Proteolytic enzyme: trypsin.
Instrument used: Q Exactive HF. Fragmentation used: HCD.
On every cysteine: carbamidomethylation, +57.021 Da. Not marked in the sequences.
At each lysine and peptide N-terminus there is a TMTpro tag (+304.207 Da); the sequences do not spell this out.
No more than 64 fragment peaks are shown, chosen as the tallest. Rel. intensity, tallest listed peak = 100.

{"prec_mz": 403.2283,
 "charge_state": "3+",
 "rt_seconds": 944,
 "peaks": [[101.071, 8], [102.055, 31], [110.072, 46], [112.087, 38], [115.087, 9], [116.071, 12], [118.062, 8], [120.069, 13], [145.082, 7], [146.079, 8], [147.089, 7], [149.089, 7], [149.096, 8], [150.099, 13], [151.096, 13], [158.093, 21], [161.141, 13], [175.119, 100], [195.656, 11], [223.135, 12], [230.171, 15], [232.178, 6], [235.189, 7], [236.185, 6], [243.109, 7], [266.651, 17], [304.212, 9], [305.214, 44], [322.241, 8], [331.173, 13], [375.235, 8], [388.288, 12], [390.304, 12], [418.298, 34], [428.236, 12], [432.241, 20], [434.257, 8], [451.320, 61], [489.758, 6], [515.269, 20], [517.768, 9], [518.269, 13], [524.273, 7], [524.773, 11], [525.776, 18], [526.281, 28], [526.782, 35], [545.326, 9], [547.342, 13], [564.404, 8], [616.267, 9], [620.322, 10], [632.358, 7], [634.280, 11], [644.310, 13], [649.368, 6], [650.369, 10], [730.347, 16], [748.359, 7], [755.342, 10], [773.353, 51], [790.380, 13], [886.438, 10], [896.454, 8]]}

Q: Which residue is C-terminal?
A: It is arginine (R).

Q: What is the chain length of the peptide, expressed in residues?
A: 7 residues long.

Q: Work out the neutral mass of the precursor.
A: Evaluating 3 × (m/z − 1.00728) gives 1206.663 Da.

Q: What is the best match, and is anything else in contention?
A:
1. IEESNRR	very high

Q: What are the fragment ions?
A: 102.06 = imm. E, 112.09 = imm. R-NH3, 158.09 = y1-NH3, 175.12 = y1, 223.14 = y3^2, 266.65 = y4^2, 305.21 = whole tag, 331.17 = y5^2, 390.30 = a1, 418.30 = b1, 428.24 = y3-NH3, 515.27 = y4-NH3, 547.34 = b2, 644.31 = y5-NH3, 773.35 = y6-NH3, 790.38 = y6